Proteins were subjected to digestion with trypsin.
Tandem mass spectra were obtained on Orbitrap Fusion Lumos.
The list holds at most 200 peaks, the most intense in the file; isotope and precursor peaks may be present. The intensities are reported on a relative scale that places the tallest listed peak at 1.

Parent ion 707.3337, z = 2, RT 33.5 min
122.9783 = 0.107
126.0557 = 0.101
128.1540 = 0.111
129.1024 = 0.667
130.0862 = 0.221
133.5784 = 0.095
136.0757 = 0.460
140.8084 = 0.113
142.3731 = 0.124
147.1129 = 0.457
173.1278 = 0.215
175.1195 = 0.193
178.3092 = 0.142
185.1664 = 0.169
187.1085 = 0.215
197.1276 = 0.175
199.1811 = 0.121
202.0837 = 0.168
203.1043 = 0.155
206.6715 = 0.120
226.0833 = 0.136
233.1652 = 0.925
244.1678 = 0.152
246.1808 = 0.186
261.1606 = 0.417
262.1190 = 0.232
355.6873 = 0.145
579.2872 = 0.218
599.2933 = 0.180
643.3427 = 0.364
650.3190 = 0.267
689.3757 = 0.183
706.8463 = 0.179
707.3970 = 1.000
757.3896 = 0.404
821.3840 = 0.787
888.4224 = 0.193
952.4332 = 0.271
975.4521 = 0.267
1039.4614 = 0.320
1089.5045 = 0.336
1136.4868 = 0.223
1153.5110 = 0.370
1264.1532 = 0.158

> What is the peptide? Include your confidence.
{"LFNSMGNAGEM(+15.99)VK": 0.99}

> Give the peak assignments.
147.11,y1
246.18,y2
579.29,y5
650.32,y6
821.38,y8
952.43,y9
1039.46,y10
1153.51,y11
261.16,b2
129.10,y1-H2O
130.09,y1-NH3
757.39,y8-CH4SO
888.42,y9-CH4SO
1089.50,y11-CH4SO
1136.49,y11-NH3
233.17,a2
202.08,internal NS
262.12,internal FN